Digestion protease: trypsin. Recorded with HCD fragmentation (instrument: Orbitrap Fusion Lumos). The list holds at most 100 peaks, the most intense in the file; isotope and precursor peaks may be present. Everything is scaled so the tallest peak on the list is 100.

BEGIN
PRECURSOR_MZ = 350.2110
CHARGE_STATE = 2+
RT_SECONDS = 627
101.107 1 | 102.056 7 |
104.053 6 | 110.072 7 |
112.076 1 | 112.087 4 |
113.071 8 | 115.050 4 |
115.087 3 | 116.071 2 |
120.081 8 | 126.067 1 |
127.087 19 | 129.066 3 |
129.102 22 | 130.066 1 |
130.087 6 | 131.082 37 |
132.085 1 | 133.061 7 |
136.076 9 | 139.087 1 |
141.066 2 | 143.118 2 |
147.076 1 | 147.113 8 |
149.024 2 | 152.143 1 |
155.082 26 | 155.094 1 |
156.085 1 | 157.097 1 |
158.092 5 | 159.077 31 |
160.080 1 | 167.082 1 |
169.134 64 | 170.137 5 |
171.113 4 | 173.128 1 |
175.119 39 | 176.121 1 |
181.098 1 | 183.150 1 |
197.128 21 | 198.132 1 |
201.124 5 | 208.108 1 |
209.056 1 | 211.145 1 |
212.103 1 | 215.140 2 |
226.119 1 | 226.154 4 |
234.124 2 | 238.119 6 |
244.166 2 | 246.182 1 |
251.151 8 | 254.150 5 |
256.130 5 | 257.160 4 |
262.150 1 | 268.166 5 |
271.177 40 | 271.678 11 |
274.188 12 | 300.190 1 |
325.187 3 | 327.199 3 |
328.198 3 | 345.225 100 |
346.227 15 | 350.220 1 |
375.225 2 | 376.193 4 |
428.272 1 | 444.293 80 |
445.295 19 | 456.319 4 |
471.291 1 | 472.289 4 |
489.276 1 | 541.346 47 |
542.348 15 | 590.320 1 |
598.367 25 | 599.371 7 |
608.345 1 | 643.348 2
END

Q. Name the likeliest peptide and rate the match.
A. TGPVAVR
Assignment confidence: 99%

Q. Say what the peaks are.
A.
immonium R-17 112.09
internal-GP-28 127.09
a2 131.08
a2+i 132.09
b2-18 141.07
internal-VA-28 143.12
internal-GP 155.08
internal-GP+i 156.09
y1-17 158.09
b2 159.08
b2+i 160.08
internal-PV-28 169.13
internal-PV-28+i 170.14
internal-VA 171.11
y1 175.12
y1+i 176.12
internal-PV 197.13
internal-PV+i 198.13
b3-18 238.12
internal-GPV 254.15
b3 256.13
y2-17 257.16
internal-PVA 268.17
y5(2+) 271.18
y5(2+)+i 271.68
y2 274.19
internal-GPVA 325.19
y3-17 328.20
y3 345.23
y3+i 346.23
y4 444.29
y4+i 445.30
y5 541.35
y5+i 542.35
y6 598.37
y6+i 599.37